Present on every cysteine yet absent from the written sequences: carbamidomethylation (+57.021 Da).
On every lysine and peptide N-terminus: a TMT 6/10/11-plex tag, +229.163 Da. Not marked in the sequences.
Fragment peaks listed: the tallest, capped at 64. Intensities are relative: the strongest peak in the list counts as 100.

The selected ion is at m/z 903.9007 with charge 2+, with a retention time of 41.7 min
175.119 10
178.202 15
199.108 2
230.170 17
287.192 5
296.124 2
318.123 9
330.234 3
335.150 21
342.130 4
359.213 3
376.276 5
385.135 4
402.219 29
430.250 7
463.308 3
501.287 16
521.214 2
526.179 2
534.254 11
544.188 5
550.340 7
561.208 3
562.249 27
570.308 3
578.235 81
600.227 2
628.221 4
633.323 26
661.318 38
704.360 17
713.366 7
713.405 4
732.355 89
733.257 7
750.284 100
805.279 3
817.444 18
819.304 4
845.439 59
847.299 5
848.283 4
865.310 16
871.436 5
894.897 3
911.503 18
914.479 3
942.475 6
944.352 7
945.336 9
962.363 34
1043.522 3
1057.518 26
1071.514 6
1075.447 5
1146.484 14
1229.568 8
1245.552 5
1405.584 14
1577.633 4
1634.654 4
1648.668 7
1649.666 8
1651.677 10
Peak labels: y1 = 175.119 | y2 = 335.150 | y4 = 521.214 | y5 = 578.235 | y7 = 750.284 | y8 = 865.310 | y9 = 962.363 | y10 = 1075.447 | y11 = 1146.484 | y12 = 1245.552 | y13 = 1405.584 | b1 = 287.192 | b2 = 402.219 | b3 = 562.249 | b4 = 661.318 | b5 = 732.355 | b6 = 845.439 | b8 = 1057.518 | b10 = 1229.568 | y2-17 = 318.123 | y5-17 = 561.208 | y7-17 = 733.257 | y8-18 = 847.299 | y8-17 = 848.283 | y9-18 = 944.352 | y9-17 = 945.336 | a3 = 534.254 | a4 = 633.323 | a5 = 704.360 | a6 = 817.444 | prec-18^2 = 894.897 | internal PN(deam)GD = 385.135 | whole tag = 230.170
Candidates, best first:
#1 GDCVALPN(deam)GDGGECR | 0.99
Chemical formula: C68[13C]4H116N21[15N]O28S2; Monoisotopic mass: 1805.7875 Da; Precursor error: -0.4 ppm; Share of listed intensity explained: 81%; Backbone bonds with an ion: 12 of 14; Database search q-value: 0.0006; From protein: HMW kininogen-II (Kng2, Q6S9I3); Taxon: Mus musculus; Observed mass: 1805.787 Da; Residues the ladder does not order: G9-D10, G12-E13

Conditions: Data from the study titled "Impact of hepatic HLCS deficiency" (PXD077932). The sample was taken from Mus musculus. Recorded for this sample: run type: fraction series; material: liver; genotype: Hlcs floxed; time: 24 h fasted; tmt mix: eGFP-injected control and iCre-injected Hlcs liver knockout; fraction: 3. Enzyme: trypsin. Fragmentation: HCD; instrument: Orbitrap Fusion Lumos.